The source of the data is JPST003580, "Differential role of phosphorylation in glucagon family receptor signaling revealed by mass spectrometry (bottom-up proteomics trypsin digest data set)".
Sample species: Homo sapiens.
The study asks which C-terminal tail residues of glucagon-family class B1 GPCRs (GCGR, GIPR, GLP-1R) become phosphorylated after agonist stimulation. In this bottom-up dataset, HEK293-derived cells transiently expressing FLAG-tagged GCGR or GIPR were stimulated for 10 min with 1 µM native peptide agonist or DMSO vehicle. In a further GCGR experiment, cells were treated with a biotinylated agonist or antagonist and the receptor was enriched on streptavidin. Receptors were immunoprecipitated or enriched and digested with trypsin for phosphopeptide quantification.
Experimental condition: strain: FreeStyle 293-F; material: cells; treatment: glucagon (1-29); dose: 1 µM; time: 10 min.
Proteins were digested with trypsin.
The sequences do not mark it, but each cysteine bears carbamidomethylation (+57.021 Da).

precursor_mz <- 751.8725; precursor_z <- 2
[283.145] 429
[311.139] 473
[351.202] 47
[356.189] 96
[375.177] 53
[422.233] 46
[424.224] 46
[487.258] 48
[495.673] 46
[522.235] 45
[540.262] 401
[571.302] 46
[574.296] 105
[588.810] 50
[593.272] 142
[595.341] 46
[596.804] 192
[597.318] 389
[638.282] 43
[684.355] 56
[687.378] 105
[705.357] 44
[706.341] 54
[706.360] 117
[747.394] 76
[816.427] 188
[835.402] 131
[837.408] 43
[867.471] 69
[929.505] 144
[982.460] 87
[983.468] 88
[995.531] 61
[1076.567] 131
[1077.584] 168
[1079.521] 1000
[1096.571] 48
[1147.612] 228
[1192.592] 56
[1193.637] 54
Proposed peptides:
- YFLPFELACQSK - 99%
PTMs: only the fixed ones
Precursor mass error: +1.9 ppm
Intensity explained: 57%
Neutral mass: 1501.730 Da
Order not fixed by the main ion series: Y1-F2, C9-K12
Fragment annotation:
[283.145] 429 [a2]
[311.139] 473 [b2]
[351.202] 47 [?]
[356.189] 96 [?]
[375.177] 53 [?]
[422.233] 46 [?]
[424.224] 46 [b3]
[487.258] 48 [int(LPFE)]
[495.673] 46 [?]
[522.235] 45 [y4]
[540.262] 401 [y9^2]
[571.302] 46 [?]
[574.296] 105 [?]
[588.810] 50 [?]
[593.272] 142 [y5]
[595.341] 46 [?]
[596.804] 192 [y10^2]
[597.318] 389 [?]
[638.282] 43 [?]
[684.355] 56 [?]
[687.378] 105 [?]
[705.357] 44 [?]
[706.341] 54 [?]
[706.360] 117 [y6]
[747.394] 76 [?]
[816.427] 188 [?]
[835.402] 131 [y7]
[837.408] 43 [?]
[867.471] 69 [?]
[929.505] 144 [?]
[982.460] 87 [y8]
[983.468] 88 [y8 iso1]
[995.531] 61 [?]
[1076.567] 131 [?]
[1077.584] 168 [?]
[1079.521] 1000 [y9]
[1096.571] 48 [?]
[1147.612] 228 [?]
[1192.592] 56 [y10]
[1193.637] 54 [?]